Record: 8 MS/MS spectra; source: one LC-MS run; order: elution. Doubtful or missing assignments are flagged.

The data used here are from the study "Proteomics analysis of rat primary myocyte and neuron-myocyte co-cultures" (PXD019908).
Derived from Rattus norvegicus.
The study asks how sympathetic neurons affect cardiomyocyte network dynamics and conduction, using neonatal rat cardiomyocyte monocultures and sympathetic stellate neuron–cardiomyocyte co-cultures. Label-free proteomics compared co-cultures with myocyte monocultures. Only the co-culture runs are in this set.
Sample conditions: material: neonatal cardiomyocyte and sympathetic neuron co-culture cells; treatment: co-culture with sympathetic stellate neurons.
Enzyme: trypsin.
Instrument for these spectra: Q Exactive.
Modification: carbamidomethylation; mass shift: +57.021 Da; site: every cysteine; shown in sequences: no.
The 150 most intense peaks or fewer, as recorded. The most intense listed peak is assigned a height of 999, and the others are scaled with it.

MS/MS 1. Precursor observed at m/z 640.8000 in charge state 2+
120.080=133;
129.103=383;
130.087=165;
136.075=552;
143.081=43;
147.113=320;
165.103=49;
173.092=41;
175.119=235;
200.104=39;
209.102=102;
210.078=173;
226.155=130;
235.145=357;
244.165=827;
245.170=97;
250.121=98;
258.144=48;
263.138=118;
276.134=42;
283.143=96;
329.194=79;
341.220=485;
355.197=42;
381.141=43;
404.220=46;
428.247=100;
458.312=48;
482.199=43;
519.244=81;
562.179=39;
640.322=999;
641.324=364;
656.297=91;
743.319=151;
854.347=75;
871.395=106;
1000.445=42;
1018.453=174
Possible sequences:
1. VYFQSHDAADK | 99%
Cleavages seen: 7 of 10
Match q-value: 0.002
Protein match: Heterogeneous nuclear ribonucleoprotein A0 (Hnrnpa0, A0ABK0LU98)
Peaks accounted for: 120.080 imm F, 129.103 y1-H2O, 130.087 y1-NH3, 136.075 imm Y, 143.081 internal AA, 147.113 y1, 235.145 a2, 263.138 b2, 276.134 internal FQ, 404.220 y4, 519.244 y5, 656.297 y6, 743.319 y7, 854.347 y8-NH3, 871.395 y8, 1000.445 y9-H2O, 1018.453 y9

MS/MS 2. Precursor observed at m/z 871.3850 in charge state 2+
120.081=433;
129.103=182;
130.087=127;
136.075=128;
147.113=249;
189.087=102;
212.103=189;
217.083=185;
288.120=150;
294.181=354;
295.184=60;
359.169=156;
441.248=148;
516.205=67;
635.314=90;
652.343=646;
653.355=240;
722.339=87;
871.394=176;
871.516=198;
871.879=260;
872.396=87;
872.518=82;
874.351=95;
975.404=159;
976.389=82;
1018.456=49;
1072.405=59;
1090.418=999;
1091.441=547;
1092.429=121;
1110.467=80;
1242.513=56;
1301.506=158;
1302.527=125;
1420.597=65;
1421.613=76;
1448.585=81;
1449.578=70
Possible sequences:
1. SEAATDREDDPNFFK | 99%
Cleavages seen: 7 of 14
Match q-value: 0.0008
Protein match: Glutamate dehydrogenase 1, mitochondrial (Glud1, P10860)
Peaks accounted for: 120.081 imm F, 129.103 y1-H2O, 130.087 y1-NH3, 147.113 y1, 189.087 a2, 212.103 internal PN, 217.083 b2, 288.120 b3, 294.181 y2, 295.184 y2+i, 359.169 internal PNF, 441.248 y3, 516.205 internal DRED, 635.314 y5-NH3, 652.343 y5, 975.404 b9, 1072.405 b10-H2O, 1090.418 b10, 1301.506 b12, 1420.597 a13, 1448.585 b13, 1449.578 b13+i

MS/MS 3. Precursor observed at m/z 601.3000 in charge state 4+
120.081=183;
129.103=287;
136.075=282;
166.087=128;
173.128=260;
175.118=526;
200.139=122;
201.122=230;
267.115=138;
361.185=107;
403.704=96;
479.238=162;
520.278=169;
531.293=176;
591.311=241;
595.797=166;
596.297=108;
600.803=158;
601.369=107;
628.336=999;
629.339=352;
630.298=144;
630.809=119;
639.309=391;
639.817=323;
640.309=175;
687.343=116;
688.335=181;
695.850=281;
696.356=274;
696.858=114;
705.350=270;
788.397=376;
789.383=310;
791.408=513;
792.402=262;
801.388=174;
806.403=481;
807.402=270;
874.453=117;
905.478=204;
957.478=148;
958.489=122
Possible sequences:
1. KEVYAHAGTTLQGKM(ox)YITCGR with an M+2 precursor | 50%
Peaks accounted for: 136.075 imm Y, 175.118 y1, 479.238 b9^2, 520.278 b4, 591.311 b5, 600.803 precursor^4, 801.388 y14^2, 957.478 b9, 958.489 b9+i

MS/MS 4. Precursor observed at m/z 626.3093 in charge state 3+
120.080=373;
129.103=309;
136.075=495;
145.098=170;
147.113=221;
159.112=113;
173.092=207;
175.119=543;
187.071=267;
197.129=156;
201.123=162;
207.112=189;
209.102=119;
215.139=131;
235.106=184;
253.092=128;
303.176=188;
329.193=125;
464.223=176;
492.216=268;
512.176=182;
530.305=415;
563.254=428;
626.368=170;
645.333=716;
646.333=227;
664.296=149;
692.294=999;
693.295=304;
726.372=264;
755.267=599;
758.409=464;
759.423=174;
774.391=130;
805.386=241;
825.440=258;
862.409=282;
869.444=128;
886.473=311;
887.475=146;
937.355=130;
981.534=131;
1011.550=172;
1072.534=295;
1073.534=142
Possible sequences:
1. HAD(-h2o)SVAELGEQIDNLQR | 80%
2. HADS(-h2o)VAELGEQIDNLQR | 5%
Peaks accounted for under the best match: 175.119 y1, 187.071 internal GE, 209.102 b2, 303.176 y2, 464.223 a5, 492.216 b5, 530.305 y4, 563.254 b6, 645.333 y5, 646.333 y5+i, 692.294 b7, 693.295 b7+i, 758.409 y6, 805.386 b8, 862.409 b9, 869.444 y7-NH3, 886.473 y7, 887.475 y7+i, 1072.534 y9, 1073.534 y9+i

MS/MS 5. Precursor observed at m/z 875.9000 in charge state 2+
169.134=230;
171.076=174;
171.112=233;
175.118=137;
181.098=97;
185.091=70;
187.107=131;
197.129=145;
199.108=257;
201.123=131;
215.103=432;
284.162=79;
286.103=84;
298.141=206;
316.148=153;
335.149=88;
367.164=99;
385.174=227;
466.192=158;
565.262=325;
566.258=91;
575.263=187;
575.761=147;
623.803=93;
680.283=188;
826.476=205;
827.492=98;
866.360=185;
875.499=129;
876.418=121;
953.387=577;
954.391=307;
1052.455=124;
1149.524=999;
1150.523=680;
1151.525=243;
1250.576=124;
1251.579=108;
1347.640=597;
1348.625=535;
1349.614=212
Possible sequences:
1. VDTSPTPVSWDVMCR with an M+1 precursor | 99%
Cleavages seen: 13 of 14
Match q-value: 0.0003
Peaks accounted for: 169.134 internal PV-CO, 171.112 internal PT-CO, 175.118 y1, 181.098 internal PT-H2O, 185.091 internal SP, 187.107 a2, 197.129 internal PV, 199.108 internal PT, 215.103 b2, 284.162 internal PVS, 298.141 b3-H2O, 316.148 b3, 335.149 y2, 385.174 b4-H2O, 466.192 y3, 565.262 y4, 566.258 y9-H2O^2, 575.263 y9^2, 575.761 y9^2+i, 680.283 y5, 866.360 y6, 953.387 y7, 954.391 y7+i, 1052.455 y8, 1149.524 y9, 1150.523 y9+i, 1151.525 y9+2i, 1250.576 y10, 1251.579 y10+i, 1347.640 y11

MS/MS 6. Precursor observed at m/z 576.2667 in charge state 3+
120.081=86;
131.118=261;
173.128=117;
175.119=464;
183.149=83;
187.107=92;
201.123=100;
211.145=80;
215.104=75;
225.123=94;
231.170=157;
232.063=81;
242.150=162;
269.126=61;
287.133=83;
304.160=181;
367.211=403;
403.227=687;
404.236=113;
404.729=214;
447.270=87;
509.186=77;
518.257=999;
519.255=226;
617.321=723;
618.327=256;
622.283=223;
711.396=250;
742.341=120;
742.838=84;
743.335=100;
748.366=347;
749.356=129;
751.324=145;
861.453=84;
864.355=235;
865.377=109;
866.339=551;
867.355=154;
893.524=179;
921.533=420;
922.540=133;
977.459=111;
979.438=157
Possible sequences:
1. LQNEIEDLMVDVER with an aluminium ion in place of three protons (+23.958 Da) (unlocalised) | 90%
Peaks accounted for: 175.119 y1, 187.107 internal VD-CO, 215.104 internal VD, 225.123 b2-NH3, 242.150 b2, 287.133 y2-NH3, 304.160 y2, 403.227 y3, 509.186 b4, 518.257 y4, 617.321 y5, 618.327 y5+i, 622.283 b5, 743.335 y12^2, 748.366 y6, 751.324 b6, 861.453 y7, 866.339 b7, 979.438 b8

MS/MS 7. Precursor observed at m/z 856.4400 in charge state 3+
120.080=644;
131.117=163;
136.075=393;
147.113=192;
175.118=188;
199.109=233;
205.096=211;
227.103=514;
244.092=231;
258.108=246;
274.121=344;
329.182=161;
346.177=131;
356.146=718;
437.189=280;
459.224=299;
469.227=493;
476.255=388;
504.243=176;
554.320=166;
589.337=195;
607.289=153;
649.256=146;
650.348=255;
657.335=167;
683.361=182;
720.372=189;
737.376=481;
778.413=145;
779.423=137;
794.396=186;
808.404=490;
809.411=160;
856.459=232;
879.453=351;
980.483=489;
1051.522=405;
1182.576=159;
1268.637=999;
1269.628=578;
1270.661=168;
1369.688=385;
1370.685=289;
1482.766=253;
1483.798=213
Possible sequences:
1. FGEGLLPEEILTPTLYHGYYVR | 90%
Cleavages seen: 8 of 21
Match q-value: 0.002
Protein match: Heat shock protein beta-2 (Hspb2, O35878)
Peaks accounted for: 120.080 imm F, 136.075 imm Y, 175.118 y1, 205.096 b2, 244.092 internal GEG, 356.146 internal PEE, 469.227 internal LPEE, 504.243 b5, 657.335 y5, 683.361 internal PEEILT, 794.396 y6, 1268.637 y10, 1369.688 y11, 1370.685 y11+i, 1482.766 y12

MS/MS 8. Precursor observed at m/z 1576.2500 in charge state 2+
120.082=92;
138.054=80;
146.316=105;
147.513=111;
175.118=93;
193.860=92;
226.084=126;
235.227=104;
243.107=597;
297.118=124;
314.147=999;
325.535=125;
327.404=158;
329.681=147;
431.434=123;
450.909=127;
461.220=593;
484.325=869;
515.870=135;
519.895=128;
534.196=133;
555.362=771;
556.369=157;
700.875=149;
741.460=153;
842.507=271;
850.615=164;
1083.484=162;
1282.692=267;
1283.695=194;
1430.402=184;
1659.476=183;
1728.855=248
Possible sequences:
1. NQAFIEMSTEEAANTMVNYYTSVAPVLR with an M+2 precursor | 65%
2. NQAFIEMSTEEAAN(deam)TMVNYYTSVAPVLR with an M+1 precursor | 20%
Protein match: Polypyrimidine tract-binding protein 1 (Ptbp1, Q00438)
Peaks accounted for under the best match: 120.082 imm F, 175.118 y1, 226.084 b2-NH3, 243.107 b2, 297.118 b3-NH3, 314.147 b3, 461.220 b4, 484.325 y4, 555.362 y5, 556.369 y5+i, 741.460 y7, 842.507 y8, 1282.692 y11, 1283.695 y11+i